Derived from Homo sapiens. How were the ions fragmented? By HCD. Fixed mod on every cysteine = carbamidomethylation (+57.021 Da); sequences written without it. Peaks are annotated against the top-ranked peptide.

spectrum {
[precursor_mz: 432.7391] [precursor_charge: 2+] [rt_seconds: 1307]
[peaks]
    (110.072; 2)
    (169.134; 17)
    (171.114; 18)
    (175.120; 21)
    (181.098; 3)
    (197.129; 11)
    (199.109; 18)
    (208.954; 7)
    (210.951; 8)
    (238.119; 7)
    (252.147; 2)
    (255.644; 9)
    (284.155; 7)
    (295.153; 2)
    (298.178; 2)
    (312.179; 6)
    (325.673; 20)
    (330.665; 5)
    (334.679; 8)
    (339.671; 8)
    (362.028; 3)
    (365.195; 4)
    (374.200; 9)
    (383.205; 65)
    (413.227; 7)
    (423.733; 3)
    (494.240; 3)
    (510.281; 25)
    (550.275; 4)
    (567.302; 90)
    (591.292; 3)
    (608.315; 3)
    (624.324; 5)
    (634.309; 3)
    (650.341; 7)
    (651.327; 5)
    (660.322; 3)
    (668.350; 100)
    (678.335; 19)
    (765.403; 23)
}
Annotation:
  175.120 y1
  312.179 y2
  413.227 y3
  510.281 y4
  255.644 y4++
  567.302 y5
  284.155 y5++
  668.350 y6
  334.679 y6++
  765.403 y7
  383.205 y7++
  197.129 b2
  298.178 b3
  295.153 y2-NH3
  550.275 y5-NH3
  650.341 y6-H2O
  651.327 y6-NH3
  325.673 y6-H2O++
  374.200 y7-H2O++
  169.134 a2
  423.733 p-H2O++
  171.114 PT-CO internal
  181.098 PT-H2O internal
  199.109 PT internal
  591.292 PTGPTH internal
  110.072 H immonium
Best match: VPTGPTHR
Certainty: 99%
Formula: C37H61N13O11
Monoisotopic mass: 863.4613 Da
Mass error: +2.7 ppm
From protein: Palmitoyltransferase ZDHHC5 (ZDHHC5, Q9C0B5)
Residues: 519-526
Species: Homo sapiens